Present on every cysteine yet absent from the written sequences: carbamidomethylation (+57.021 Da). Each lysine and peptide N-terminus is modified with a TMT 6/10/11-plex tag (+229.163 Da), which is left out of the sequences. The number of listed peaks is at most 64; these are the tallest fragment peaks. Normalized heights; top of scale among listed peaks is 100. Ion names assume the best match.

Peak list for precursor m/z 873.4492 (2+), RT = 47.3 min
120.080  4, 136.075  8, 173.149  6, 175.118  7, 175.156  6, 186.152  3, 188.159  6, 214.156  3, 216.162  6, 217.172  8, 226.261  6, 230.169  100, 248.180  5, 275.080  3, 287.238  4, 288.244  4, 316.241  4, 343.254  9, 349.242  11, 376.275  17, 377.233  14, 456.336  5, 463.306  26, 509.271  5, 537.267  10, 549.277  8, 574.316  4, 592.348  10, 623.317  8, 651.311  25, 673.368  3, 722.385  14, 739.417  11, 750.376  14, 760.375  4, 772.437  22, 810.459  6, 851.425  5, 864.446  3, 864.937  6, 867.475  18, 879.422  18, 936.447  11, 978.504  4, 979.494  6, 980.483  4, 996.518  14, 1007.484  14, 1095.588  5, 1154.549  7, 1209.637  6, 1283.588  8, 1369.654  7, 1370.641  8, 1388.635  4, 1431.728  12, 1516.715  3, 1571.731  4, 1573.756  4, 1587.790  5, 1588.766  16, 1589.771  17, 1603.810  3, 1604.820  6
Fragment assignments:
Imm-F: 120.080
whole tag: 230.169
internal-CN: 275.080
a1+: 349.242
y1+: 376.275
b1+: 377.233
y2+: 463.306
a2+: 509.271
b2+: 537.267
y3+: 592.348
a3+: 623.317
b3+: 651.311
y4-NH3+: 722.385
y4+: 739.417
b4+: 750.376
y5+: 810.459
a5+: 851.425
precursor-H2O++: 864.446
precursor-NH3++: 864.937
y6+: 867.475
b5+: 879.422
b6+: 936.447
y7-H2O+: 978.504
y7-NH3+: 979.494
y7+: 996.518
b7+: 1007.484
y8+: 1095.588
b8+: 1154.549
y9+: 1209.637
b9+: 1283.588
y10+: 1369.654
Peptide: FCNVEGAFESK
Match probability: 0.99
Modified residues: only the fixed ones | Chemical formula: C72[13C]8H122N16[15N]2O23S | Error: -1.2 ppm | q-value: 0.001 | From protein: Isoform LCRMP-4 of Dihydropyrimidinase-related protein 3 (DPYSL3, Q14195-2) | Taxon: Homo sapiens | Measured neutral mass: 1744.884 Da

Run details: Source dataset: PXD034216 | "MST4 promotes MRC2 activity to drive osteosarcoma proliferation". The sample was taken from Homo sapiens. Sample conditions: strain: SaOS-2; material: osteosarcoma cells; tmt mix: MST4 overexpression and empty vector control, three replicates each. Digestion enzyme: trypsin. These are HCD spectra acquired on Orbitrap Fusion.